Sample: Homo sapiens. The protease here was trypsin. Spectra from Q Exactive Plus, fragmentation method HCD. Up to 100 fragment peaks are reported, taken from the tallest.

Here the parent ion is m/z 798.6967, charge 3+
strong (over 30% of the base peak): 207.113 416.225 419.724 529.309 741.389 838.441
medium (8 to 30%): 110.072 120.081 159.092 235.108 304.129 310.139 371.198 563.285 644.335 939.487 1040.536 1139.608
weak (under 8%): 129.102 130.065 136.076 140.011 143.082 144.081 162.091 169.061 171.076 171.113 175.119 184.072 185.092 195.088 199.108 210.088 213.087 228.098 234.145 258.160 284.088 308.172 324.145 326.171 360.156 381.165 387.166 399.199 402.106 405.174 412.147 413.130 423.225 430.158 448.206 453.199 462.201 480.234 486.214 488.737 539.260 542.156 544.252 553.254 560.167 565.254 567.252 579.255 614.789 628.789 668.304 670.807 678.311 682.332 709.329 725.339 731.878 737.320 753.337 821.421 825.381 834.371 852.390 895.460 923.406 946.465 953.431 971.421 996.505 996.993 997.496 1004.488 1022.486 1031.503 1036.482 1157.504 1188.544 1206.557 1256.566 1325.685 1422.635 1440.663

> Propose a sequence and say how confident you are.
SFS(ph)TGSDLGHWVTTPPDIPGSR (98%)

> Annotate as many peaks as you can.
m/z 419.724: y8^2
m/z 207.113: a2
m/z 838.441: y8
m/z 529.309: y5
m/z 741.389: y7
m/z 416.225: y4
m/z 1040.536: y10
m/z 235.108: b2
m/z 120.081: immonium F
m/z 159.092: immonium W
m/z 939.487: y9
m/z 371.198: y7^2
m/z 1139.608: y11
m/z 304.129: b3-98
m/z 110.072: immonium H
m/z 644.335: y6
m/z 310.139: int. PPD
m/z 1325.685: y12
m/z 1031.503: y20-98^2
m/z 399.199: y4-17
m/z 405.174: b4-98
m/z 971.421: b10-98
m/z 462.201: b5-98
m/z 185.092: int. PD-28
m/z 175.119: y1
m/z 423.225: int. PPDI
m/z 213.087: int. PD
m/z 946.465: y18^2
m/z 171.113: int. LG
m/z 381.165: int. GHW
m/z 579.255: b11-98^2
m/z 997.496: y19^2 M+1
m/z 628.789: b12-98^2
m/z 195.088: int. GH
m/z 821.421: y8-17
m/z 486.214: b10-98^2
m/z 1256.566: b12-98
m/z 199.108: int. TP
m/z 402.106: b3
m/z 996.993: y19^2
m/z 324.145: int. HW
m/z 1157.504: b11-98
m/z 480.234: int. GHWV
m/z 731.878: y13^2
m/z 326.171: int. PDI
m/z 308.172: int. LGH

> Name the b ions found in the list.
b2 and b3.

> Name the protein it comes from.
Mitochondrial outer membrane protein SLC25A46 (SLC25A46, Q96AG3), residues 32 to 53.

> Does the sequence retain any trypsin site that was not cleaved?
No.

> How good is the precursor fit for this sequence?
Since the calculated m/z is 798.6969, the error works out to -0.3 ppm.